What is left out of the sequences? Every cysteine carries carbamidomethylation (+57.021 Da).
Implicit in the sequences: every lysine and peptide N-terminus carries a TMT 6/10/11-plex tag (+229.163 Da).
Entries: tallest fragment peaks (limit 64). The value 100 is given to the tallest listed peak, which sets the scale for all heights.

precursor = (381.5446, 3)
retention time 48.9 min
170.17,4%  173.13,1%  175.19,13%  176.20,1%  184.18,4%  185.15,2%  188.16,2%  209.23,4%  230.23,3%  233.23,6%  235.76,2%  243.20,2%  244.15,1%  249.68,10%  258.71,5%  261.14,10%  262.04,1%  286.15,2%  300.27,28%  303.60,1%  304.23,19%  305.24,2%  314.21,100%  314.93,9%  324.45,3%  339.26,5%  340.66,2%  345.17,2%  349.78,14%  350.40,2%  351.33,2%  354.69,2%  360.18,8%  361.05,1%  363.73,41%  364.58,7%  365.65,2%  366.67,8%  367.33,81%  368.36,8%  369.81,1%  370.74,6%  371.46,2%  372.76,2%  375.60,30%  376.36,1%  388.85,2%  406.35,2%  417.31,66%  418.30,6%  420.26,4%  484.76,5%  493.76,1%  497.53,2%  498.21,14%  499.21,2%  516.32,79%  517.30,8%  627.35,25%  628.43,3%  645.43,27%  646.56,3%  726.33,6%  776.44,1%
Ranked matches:
- HMEVLER [0.99]
Calculated mass: 1141.6117 Da; Error: +0.3 ppm; Matched intensity: 78%; Bond coverage: 6 of 6; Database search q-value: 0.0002; Organism: Paratrimastix pyriformis; Order not fixed by the main ion series: none
Fragment annotation: 175.19 y1, 184.18 b1^2, 209.23 y3^2, 249.68 b2^2 or y4-18^2, 258.71 y4^2, 304.23 y2, 314.21 b3^2, 339.26 a1, 363.73 b4^2, 367.33 b1, 368.36 b1+i, 375.60 prec-18^3, 417.31 y3, 418.30 y3+i, 420.26 b5^2, 484.76 b6^2, 498.21 b2, 499.21 b2+i, 516.32 y4, 517.30 y4+i, 627.35 b3, 645.43 y5, 646.56 y5+i, 776.44 y6

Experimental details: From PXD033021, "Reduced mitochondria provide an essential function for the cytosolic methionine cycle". Origin (species): Paratrimastix pyriformis. The sample: material: cells; tmt channels: differential centrifugation subcellular fractions (LOPIT). The sample was digested using trypsin. Note that the data were acquired on Orbitrap Fusion with CID fragmentation. Low-resolution MS/MS; allow 0.5 m/z on fragment masses.